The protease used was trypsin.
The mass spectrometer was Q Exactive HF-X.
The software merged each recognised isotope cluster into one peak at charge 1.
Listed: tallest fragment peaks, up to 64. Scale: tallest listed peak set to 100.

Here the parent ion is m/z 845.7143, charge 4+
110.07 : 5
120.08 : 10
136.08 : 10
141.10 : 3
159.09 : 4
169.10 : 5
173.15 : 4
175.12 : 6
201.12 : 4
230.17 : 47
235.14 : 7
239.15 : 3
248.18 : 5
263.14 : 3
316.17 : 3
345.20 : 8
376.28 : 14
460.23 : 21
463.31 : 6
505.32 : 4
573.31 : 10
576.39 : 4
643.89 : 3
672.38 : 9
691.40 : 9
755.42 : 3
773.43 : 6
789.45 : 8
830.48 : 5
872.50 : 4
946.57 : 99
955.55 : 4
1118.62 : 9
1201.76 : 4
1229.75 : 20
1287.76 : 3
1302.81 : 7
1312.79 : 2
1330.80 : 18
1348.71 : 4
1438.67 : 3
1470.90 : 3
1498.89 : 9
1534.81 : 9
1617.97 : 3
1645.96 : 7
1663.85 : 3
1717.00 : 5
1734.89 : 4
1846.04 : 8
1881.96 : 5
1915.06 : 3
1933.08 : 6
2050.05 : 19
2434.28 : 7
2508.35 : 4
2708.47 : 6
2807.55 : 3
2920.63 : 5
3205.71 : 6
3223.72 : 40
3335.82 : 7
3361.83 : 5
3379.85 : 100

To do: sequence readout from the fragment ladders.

For the precursor at m/z 845.7143 in charge state 4+, the neutral mass is 3378.828 Da.

y series, read from the C-terminus, starting from water plus a proton (19.018):
y1 376.28: +357.26 = K(+229.16)
y2 505.32: +129.04 = E
y3 691.40: +186.08 = W
y5 946.57: +255.17 = a gap that could be R + V
y7 1118.62: +172.05 = a gap that could be D + G
y9 1348.71: +230.09 = a gap that could be E + T, or M + V
y11 1534.81: +186.10 = a gap that could be S + V
y12 1663.85: +129.04 = E
y13 1734.89: +71.04 = A
y14 1881.96: +147.07 = F
y16 2050.05: +168.09 = a gap that could be A + P
y18 2508.35: +458.30 = a gap that could be K(+229.16) + T
y20 2708.47: +200.12 = a gap that could be L/I + S, or T + V
y21 2807.55: +99.08 = V
y22 2920.63: +113.08 = L/I
Intact peptide (MH+) less the final y ion: 459.21 = possibly D + D, after taking off the terminal +229.16

Reading the b ions from the N-terminus, with a proton (1.007) as the start:
b1 345.20: +344.19 = D with the terminal +229.16
b2 460.23: +115.03 = D
b3 573.31: +113.08 = L/I
b4 672.38: +99.07 = V
b5 773.43: +101.05 = T
b6 872.50: +99.07 = V
b7 1229.75: +357.25 = K(+229.16)
b8 1330.80: +101.05 = T
b10 1498.89: +168.09 = a gap that could be A + P
b11 1645.96: +147.07 = F
b12 1717.00: +71.04 = A
b13 1846.04: +129.04 = E
b14 1933.08: +87.04 = S
b ion 2434.28: +501.20 = a gap (residues unknown)

Across the two ladders, b 1933.08 to the complement of y 1348.71: 99.05 = V

Partial sequence: [+229.1629]-DDLVTVK[+229.1629]T{168.09}FAESV{230.09}{172.05}{255.17}WEK[+229.1629]. I and L are not distinguished.

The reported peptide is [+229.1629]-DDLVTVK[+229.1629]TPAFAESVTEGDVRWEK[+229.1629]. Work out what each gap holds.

PA accounts for the 168.09 gap (calc. 168.090).
TE accounts for the 230.09 gap (calc. 230.090).
GD accounts for the 172.05 gap (calc. 172.048).
VR accounts for the 255.17 gap (calc. 255.170).
The peptide's calculated mass is 3378.828 Da.

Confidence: secure
Annotation: 3379.85 p, 946.57 y5, 230.17 tag ion, 460.23 b2, 1229.75 b7, 2050.05 y16, 1330.80 b8, 376.28 y1, 120.08 Imm-F, 573.31 b3, 1118.62 y7, 1498.89 b10, 691.40 y3, 672.38 b4, 1534.81 y11, 1846.04 b13, 345.20 b1, 2434.28 b19, 1645.96 b11, 1302.81 a8, 773.43 b5, 1933.08 b14, 2708.47 y20, 2920.63 y22, 169.10 int PA, 1881.96 y14, 830.48 y4-NH3, 1717.00 b12, 2508.35 y18, 505.32 y2, 1348.71 y9, 872.50 b6, 159.09 Imm-W, 1201.76 a7, 1734.89 y13, 201.12 int VT, 1617.97 a11, 1663.85 y12, 316.17 int PAF, 1915.06 b14-H2O, 1470.90 a10, 141.10 int PA-CO, 2807.55 y21, 755.42 b5-H2O, 1312.79 b8-H2O